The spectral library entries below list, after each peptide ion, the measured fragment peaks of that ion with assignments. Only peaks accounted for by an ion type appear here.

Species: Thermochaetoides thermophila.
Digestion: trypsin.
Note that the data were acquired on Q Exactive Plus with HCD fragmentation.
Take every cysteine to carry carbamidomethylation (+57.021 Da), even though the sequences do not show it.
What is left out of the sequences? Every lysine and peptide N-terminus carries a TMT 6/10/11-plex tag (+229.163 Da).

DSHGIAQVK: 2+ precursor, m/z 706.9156
225.0976(4%) internal-SH
230.1696(64%) whole tag
282.1188(5%) internal-SHG
345.1959(62%) b1
376.2745(69%) y1
404.2334(13%) a2
432.2274(43%) b2
469.7470(11%) b7^2+
475.3427(37%) y2
491.3047(10%) y7^2+
534.8211(13%) y8^2+
541.2916(28%) a3
551.2760(7%) b3-18
569.2866(55%) b3
586.3727(8%) y3-17
603.4018(40%) y3
626.3087(59%) b4
674.4386(97%) y4
697.9106(52%) p-18^2+
711.3973(30%) a5
739.3918(66%) b5
787.5232(24%) y5
810.4291(40%) b6
844.5438(100%) y6
910.4917(6%) a7
938.4872(60%) b7
981.6044(37%) y7
1009.5585(8%) a8
1037.5564(44%) b8
1068.6335(49%) y8
Certainty: 0.99

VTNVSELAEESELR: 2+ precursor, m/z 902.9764
158.0919(8%) y1-17
175.1186(46%) y1
230.1696(100%) whole tag
271.1761(13%) y2-17
288.2021(54%) y2
301.2427(46%) a1
329.2376(73%) b1
430.2853(22%) b2
504.2767(33%) y4
544.3279(39%) b3
615.4022(21%) a4
633.3180(27%) y5
643.3965(39%) b4
730.4282(17%) b5
831.4786(8%) a6
833.3970(18%) y7
859.4712(49%) b6
893.9722(37%) p-18^2+
894.4687(68%) p-17^2+
946.4839(25%) y8
972.5549(32%) b7
1043.5946(27%) b8
1075.5275(11%) y9
1162.5563(55%) y10
1172.6388(24%) b9
1261.6221(16%) y11
1301.6772(20%) b10
1375.6693(19%) y12
1476.7150(55%) y13
1517.7504(14%) b12
Certainty: 0.99

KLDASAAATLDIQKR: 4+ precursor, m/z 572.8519
175.1187(12%) y1
230.1697(16%) whole tag
294.2174(6%) b1^2+
350.7592(4%) b2^2+
387.2625(100%) y4^2+
408.2722(51%) b3^2+
443.7911(5%) b4^2+
444.7759(3%) y5^2+
487.3066(9%) b5^2+
515.3491(5%) y2-17
522.8252(14%) b6^2+
551.8398(3%) y7^2+
558.3446(24%) b7^2+
568.3495(6%) p-18^4+
568.6002(10%) p-17^4+
568.8506(8%) p-17^4+ 13C
587.3593(3%) y8^2+
593.8625(26%) b8^2+
622.8782(8%) y9^2+
635.3813(13%) b9-18^2+
643.4101(8%) y3-17
644.3851(16%) b9^2+
658.4018(9%) y10^2+
691.9238(3%) b10-18^2+
701.9138(10%) y11^2+
705.4258(8%) b14^3+
705.7574(12%) b14^3+ 13C
737.4324(39%) y12^2+
749.4382(4%) b11-18^2+
758.4419(67%) b11^2+
794.9462(8%) y13^2+
842.4813(22%) y14-18^2+
851.4872(7%) y14^2+
871.5214(3%) y5-17
Certainty: 0.99

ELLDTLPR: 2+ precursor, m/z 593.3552
175.1185(12%) y1
183.1485(7%) internal-LP-28
211.1437(7%) internal-LP
230.1695(18%) whole tag
255.1445(37%) y2-17
272.1710(17%) y2
331.2162(5%) a1
359.2114(18%) b1
385.2548(4%) y3
444.3016(4%) a2
472.2953(13%) b2
486.3022(100%) y4
584.3480(7%) p-18^2+
585.3804(12%) b3
601.3299(5%) y5
700.4062(98%) b4
714.4129(7%) y6
773.4572(4%) a5
783.4429(10%) b5-18
801.4548(33%) b5
827.4978(18%) y7
886.5425(8%) a6
896.5219(6%) b6-18
914.5389(20%) b6
Certainty: 0.99

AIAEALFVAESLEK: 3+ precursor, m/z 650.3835
102.0544(2%) imm E
120.0804(48%) imm F
171.1125(4%) internal-VA
173.0911(2%) internal-AE-28
201.0865(5%) internal-AE
219.1485(3%) internal-FV-28
230.1697(10%) whole tag
247.1433(3%) internal-FV
270.1076(4%) internal-AES-18
288.1182(2%) internal-AES
301.2057(2%) b1
318.1800(2%) internal-FVA
376.2745(30%) y1
414.2900(3%) b2
485.3272(10%) b3
487.3064(4%) y2-18
505.3170(57%) y2
614.3687(12%) b4
618.4009(23%) y3
685.4065(53%) b5
705.4330(38%) y4
798.4908(100%) b6
816.4676(6%) y5-18
834.4748(23%) y5
887.5001(4%) y6-18
905.5116(32%) y6
917.5687(3%) a7
945.5583(50%) b7
1004.5799(6%) y7
1044.6266(10%) b8
1115.6602(2%) b9
1313.7283(3%) b11-18
Certainty: 0.99

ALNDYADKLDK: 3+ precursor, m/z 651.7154
136.0754(7%) imm Y
230.1698(71%) whole tag
273.2119(8%) a1
301.2068(22%) b1
376.2748(71%) y1
414.2905(17%) b2
481.3252(100%) y4^2+
491.3014(15%) y2
528.3328(9%) b3
538.8373(9%) y5^2+
574.3587(6%) y6^2+
604.3867(13%) y3
643.3616(75%) b4
645.7092(12%) p-18^3+
646.0411(31%) p-17^3+
655.8885(73%) y7^2+
675.3741(15%) b8^2+
713.4029(9%) y8^2+
731.9196(9%) b9^2+
770.4255(18%) y9^2+
789.4320(49%) b10^2+
806.4236(8%) b5
826.9680(25%) y10^2+
877.4613(5%) b6
992.4872(50%) b7
Certainty: 0.99